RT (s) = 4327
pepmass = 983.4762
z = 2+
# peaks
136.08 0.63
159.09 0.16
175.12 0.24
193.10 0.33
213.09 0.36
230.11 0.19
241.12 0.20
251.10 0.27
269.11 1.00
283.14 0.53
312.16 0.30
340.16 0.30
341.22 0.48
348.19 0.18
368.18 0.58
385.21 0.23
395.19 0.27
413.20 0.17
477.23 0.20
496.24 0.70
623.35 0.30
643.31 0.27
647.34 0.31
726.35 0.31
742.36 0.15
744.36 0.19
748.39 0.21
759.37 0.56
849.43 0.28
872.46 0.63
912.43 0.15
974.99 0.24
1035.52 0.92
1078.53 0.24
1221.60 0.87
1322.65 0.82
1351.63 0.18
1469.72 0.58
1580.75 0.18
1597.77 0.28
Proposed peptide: VTWEVDGTTQTTGIENSK
Match probability: 90%
Not ruled out: none
Monoisotopic mass: 1964.9327 Da
Share of listed intensity explained: 12%
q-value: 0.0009
Precursor neutral mass: 1964.938 Da
Termini: one end was not made by the enzyme
Residues the ladder does not order: V1-V5, D6-T8, T9-Q10, G13-I14, N16-K18
Matched peaks:
159.09 → immonium W
348.19 → y3
477.23 → y4
647.34 → y6
748.39 → y7
849.43 → y8
1078.53 → y10
1351.63 → y13

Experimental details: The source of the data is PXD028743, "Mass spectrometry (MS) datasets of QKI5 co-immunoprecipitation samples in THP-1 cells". The specimen is from Homo sapiens. Protease used: trypsin. The mass spectrometer used was Q Exactive, with HCD as the fragmentation method.